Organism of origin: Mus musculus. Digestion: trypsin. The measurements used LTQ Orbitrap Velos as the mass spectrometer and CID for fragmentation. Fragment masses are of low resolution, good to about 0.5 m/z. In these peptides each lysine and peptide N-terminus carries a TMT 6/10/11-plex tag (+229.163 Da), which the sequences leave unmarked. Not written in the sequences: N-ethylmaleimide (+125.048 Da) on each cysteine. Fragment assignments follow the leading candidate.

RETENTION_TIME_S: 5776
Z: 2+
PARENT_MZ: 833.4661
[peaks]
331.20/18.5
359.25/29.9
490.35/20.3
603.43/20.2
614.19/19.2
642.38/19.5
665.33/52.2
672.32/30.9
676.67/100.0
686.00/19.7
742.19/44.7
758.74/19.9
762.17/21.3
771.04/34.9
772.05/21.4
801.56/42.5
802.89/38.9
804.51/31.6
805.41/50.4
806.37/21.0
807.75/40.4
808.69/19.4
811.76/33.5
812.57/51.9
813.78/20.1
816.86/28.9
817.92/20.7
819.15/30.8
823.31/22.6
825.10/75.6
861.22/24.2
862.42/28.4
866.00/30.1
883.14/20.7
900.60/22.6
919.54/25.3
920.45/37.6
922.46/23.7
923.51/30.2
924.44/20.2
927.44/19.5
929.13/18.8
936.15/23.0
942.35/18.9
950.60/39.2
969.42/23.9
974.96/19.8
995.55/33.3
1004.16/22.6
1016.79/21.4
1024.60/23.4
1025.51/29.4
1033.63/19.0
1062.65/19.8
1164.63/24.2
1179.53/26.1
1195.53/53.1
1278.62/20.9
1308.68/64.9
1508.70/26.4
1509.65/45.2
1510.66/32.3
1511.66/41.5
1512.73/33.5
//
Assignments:
805.41 → b5
359.25 → b1
919.54 → b6
861.22 → y7
1024.60 → y8
806.37 → b5 13C
642.38 → b4
331.20 → a1
Peptide matches:
* ELGLYNLMNITR (confidence 90%)
PTMs: only the fixed ones
Calculated monoisotopic mass: 1664.9123 Da
Explained intensity: 11%
Bond coverage: 4 of 11
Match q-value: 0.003